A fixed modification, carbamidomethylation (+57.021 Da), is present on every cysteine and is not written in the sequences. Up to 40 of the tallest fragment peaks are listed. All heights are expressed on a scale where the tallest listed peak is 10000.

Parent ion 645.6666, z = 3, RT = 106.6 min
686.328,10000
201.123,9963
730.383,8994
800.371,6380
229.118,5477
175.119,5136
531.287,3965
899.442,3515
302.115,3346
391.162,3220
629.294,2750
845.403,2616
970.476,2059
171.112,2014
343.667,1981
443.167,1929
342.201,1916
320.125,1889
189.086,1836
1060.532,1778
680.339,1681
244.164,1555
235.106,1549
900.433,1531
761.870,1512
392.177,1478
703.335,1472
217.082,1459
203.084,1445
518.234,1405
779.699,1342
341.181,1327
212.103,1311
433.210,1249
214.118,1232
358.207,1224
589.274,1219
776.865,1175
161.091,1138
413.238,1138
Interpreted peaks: {"175.12": "y1 +R", "433.21": "y4 +GNS", "730.38": "y7 +PSL", "845.40": "y8 +D", "1060.53": "y10 +SK", "680.34": "y13^2 +LDA", "761.87": "y14^2 +Y", "229.12": "b2 +DL", "342.20": "b3 +L", "413.24": "b4 +A", "686.33": "b13-H2O^2", "201.12": "a2", "341.18": "internal KDP", "392.18": "internal YLD"}
Best match: DLLAYLDASKDPSLGNSR 0.99
Mods: none
Calculated mass: 1933.9745 Da
Error: +1.8 ppm
Explained intensity: 50%
Cleavages seen: 9 of 17
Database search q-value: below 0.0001
From protein: Orotate phosphoribosyltransferase (pyrE, Q1LS40)
Protein positions: 196-213
Taxon: Cupriavidus metallidurans
Measured neutral mass: 1933.978 Da
Stretches of unproven order: D1-L2, L6-A8, S9-K10, P12-L14, G15-S17

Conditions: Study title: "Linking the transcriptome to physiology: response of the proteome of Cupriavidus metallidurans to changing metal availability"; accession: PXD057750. The biological material was derived from Cupriavidus metallidurans CH34. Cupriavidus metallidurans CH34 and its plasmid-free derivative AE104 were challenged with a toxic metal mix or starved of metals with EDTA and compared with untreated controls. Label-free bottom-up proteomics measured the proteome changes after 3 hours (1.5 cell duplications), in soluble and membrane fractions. Conditions of this sample: medium: Tris-buffered mineral salt medium with sodium gluconate. Protein cleavage by trypsin. Spectra from Orbitrap Exploris 480, fragmentation method HCD.